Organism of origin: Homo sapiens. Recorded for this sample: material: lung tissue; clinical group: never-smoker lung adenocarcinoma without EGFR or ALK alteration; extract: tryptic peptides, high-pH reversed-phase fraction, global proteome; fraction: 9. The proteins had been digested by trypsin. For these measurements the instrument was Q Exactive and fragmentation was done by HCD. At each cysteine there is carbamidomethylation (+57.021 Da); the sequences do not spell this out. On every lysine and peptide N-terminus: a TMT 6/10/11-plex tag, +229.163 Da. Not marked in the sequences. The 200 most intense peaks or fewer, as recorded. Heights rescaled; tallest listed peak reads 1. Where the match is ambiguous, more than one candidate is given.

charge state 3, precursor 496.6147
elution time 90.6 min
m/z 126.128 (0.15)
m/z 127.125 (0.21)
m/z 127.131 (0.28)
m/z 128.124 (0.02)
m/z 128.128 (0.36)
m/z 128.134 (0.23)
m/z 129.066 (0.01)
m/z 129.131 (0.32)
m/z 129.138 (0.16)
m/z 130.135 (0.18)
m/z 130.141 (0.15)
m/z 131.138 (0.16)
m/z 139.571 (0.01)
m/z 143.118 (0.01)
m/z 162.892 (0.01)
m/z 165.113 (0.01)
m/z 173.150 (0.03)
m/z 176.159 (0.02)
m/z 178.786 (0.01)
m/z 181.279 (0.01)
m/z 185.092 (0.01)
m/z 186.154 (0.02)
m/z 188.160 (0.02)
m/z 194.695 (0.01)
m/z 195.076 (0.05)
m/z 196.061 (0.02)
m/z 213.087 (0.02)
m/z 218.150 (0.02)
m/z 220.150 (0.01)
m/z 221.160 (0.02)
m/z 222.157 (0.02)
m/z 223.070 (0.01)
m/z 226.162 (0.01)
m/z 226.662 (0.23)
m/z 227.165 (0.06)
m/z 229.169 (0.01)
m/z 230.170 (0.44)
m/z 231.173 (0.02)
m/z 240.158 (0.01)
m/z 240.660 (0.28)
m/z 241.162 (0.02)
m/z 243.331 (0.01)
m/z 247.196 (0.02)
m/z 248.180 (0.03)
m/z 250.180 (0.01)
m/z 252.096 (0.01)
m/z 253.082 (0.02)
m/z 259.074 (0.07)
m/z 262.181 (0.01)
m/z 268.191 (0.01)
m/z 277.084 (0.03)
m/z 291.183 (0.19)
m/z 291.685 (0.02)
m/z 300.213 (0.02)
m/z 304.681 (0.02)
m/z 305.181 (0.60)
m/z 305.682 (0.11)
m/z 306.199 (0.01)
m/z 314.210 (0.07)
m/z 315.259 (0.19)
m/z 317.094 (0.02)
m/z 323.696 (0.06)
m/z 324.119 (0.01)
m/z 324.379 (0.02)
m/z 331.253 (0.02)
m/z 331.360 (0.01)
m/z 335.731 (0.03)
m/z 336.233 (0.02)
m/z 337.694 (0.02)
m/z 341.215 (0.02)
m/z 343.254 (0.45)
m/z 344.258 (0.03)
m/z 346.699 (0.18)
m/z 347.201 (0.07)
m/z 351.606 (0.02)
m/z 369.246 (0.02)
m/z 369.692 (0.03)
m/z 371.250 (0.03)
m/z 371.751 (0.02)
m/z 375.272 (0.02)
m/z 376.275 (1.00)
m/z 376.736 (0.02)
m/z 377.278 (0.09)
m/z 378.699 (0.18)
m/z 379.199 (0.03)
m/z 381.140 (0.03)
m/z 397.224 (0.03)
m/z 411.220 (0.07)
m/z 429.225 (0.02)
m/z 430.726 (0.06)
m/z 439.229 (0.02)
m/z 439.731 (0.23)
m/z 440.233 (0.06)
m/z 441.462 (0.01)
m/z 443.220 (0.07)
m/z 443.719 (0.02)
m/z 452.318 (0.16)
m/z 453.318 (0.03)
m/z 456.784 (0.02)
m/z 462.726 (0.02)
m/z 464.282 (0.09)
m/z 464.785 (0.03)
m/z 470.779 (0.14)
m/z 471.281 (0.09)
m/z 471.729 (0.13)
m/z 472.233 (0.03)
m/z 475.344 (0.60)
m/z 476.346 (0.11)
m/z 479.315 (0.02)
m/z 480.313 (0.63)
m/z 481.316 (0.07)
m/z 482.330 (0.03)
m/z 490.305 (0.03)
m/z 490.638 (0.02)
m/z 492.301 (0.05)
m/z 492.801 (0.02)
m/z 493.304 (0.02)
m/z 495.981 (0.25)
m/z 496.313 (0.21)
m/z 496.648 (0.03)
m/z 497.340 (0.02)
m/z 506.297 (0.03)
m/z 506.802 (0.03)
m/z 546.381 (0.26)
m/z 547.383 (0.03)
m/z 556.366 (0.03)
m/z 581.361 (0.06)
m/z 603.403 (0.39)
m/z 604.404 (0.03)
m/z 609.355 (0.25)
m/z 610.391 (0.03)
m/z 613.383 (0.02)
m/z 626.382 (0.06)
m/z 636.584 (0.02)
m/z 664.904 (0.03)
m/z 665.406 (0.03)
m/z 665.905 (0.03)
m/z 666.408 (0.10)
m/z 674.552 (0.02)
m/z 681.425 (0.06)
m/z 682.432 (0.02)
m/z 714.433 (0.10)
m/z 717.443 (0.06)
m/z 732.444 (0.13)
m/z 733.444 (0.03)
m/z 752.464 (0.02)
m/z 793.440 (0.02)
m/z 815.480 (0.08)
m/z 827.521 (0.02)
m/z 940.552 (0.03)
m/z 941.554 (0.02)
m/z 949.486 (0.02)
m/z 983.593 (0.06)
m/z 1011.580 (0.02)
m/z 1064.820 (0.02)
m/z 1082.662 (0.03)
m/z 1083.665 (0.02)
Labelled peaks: 376.275 y1 +K, 475.344 y2 +V, 546.381 y3 +A, 603.403 y4 +G, 732.444 y5 +E, 343.254 b1 +L, 480.313 b2 +H, 240.660 b2 2+, 609.355 b3 +E, 305.181 b3 2+, 378.699 b4 2+ +M(ox), 443.220 b5 2+ +E, 471.729 b6 2+ +G, 714.433 y5-H2O, 815.480 y6-CH4SO, 369.692 b4-H2O 2+, 462.726 b6-H2O 2+, 315.259 a1, 452.318 a2, 581.361 a3, 129.066 internal GA, 259.074 internal EM(ox)-H2O, 277.084 internal EM(ox), 230.170 whole tag, 126.128 reporter ion, 127.125 reporter ion, 127.131 reporter ion, 128.124 reporter ion, 128.128 reporter ion, 128.134 reporter ion, 129.131 reporter ion, 129.138 reporter ion, 130.135 reporter ion, 130.141 reporter ion, 131.138 reporter ion, 231.173 whole tag isotope, 241.162 b2 2+ isotope, 305.682 b3 2+ isotope, 344.258 b1 isotope, 377.278 y1 isotope, 379.199 b4 2+ isotope, 443.719 b5 2+ isotope, 453.318 a2 isotope, 472.233 b6 2+ isotope, 476.346 y2 isotope, 481.316 b2 isotope, 547.383 y3 isotope, 604.404 y4 isotope, 733.444 y5 isotope
ID: LHEM(ox)EGAVK (99%)
Chemical formula: C59[13C]8H112N14[15N]2O19S | Calculated mass: 1486.8219 Da | Precursor mass error: +0.2 ppm | Matched intensity: 68% | Bonds covered: 8 of 8 | Source protein: Myosin-11 (MYH11, P35749) | Precursor neutral mass: 1486.822 Da | Order not shown by the fragments: none